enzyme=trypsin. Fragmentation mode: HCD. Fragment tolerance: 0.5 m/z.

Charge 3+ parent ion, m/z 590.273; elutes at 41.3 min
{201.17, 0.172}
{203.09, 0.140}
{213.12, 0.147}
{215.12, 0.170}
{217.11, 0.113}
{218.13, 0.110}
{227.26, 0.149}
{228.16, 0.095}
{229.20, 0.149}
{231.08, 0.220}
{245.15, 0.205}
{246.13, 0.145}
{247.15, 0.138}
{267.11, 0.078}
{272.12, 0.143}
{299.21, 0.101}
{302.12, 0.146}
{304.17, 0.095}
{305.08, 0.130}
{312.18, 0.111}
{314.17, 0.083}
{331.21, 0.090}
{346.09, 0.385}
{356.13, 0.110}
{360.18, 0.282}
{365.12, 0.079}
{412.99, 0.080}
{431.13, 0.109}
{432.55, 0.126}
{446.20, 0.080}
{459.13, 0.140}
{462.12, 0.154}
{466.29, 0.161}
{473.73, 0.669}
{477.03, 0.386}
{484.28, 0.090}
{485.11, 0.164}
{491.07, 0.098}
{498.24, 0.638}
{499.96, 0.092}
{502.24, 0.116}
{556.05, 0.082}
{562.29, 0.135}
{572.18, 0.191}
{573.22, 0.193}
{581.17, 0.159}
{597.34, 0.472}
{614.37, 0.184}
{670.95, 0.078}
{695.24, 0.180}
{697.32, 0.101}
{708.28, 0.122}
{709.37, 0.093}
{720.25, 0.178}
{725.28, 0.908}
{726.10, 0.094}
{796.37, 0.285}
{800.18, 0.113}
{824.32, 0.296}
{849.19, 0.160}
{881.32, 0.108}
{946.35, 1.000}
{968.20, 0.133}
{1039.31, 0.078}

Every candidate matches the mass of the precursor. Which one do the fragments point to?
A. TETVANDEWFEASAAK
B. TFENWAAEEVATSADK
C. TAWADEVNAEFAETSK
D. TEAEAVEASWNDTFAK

D = TEAEAVEASWNDTFAK. The matched b and y ions number 4 for A, 1 for B, 1 for C and 13 for D.

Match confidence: 99%
Annotated peaks: {"a2+": 203.09, "b2-H2O+": 213.12, "b2+": 231.08, "b3+": 302.12, "y3+": 365.12, "b4+": 431.13, "y4+": 466.29, "b5+": 502.24, "y5+": 581.17, "y6+": 695.24, "y13-H2O++": 725.28, "y7+": 881.32, "y9+": 1039.31}